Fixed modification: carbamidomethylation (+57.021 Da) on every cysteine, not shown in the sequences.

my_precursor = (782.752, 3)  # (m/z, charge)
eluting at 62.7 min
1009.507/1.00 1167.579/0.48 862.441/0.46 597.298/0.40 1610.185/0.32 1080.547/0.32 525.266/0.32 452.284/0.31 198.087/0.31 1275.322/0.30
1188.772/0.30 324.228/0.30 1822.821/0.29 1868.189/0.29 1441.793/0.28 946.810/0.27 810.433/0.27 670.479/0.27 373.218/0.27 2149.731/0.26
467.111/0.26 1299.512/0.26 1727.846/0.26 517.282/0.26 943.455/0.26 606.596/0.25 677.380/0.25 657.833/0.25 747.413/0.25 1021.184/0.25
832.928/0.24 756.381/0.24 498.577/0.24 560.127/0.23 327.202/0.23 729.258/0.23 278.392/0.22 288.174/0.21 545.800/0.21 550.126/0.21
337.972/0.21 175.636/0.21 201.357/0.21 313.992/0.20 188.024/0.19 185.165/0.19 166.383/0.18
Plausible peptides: {"SVSQNVLPLLQSAFDLNFTPR": "90%"}
Molecular formula: C106H168N28O32
Monoisotopic mass: 2345.2379 Da
Share of listed intensity explained: 30%
Bond coverage: 6 of 20
Peak assignments:
- y3+, 373.218
- y6+, 747.413
- y7+, 862.441
- y8+, 1009.507
- y9+, 1080.547
- y10+, 1167.579
- b6-H2O+, 597.298
- int. LPL, 324.228
- int. NVL, 327.202
- int. PLLQ, 452.284

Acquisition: The sample originates from Glycine max. The sample: material: seed (soy ingredient); extract: Tris-HCl urea DTT PVPP buffer, tryptic digest. Protease used: trypsin. Acquired on Q Exactive with HCD.